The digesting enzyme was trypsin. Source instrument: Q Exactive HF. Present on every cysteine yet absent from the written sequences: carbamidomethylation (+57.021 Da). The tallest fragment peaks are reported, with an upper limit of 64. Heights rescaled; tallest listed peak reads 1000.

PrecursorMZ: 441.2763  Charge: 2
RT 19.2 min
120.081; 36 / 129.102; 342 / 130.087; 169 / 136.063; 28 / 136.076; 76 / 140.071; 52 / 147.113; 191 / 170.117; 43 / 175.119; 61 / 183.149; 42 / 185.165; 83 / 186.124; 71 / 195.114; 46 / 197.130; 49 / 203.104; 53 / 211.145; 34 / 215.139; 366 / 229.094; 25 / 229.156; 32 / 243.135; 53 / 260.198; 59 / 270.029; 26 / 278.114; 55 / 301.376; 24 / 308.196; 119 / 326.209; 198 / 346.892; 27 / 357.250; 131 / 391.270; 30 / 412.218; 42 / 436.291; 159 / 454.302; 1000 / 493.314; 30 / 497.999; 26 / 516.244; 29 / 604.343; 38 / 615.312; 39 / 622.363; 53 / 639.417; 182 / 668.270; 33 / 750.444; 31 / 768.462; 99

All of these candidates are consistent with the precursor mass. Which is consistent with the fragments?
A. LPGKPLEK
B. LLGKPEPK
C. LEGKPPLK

Option C.

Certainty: near certain, 99%
Ions assigned:
  147.113 y1
  260.198 y2
  357.250 y3
  454.302 y4
  639.417 y6
  768.462 y7
  243.135 b2
  622.363 b6
  129.102 y1-H2O
  130.087 y1-NH3
  436.291 y4-H2O
  750.444 y7-H2O
  604.343 b6-H2O
  215.139 a2
  183.149 internal-PL-CO
  186.124 internal-GK
  195.114 internal-PP
  211.145 internal-PL
  308.196 internal-PPL
  412.218 internal-EGKP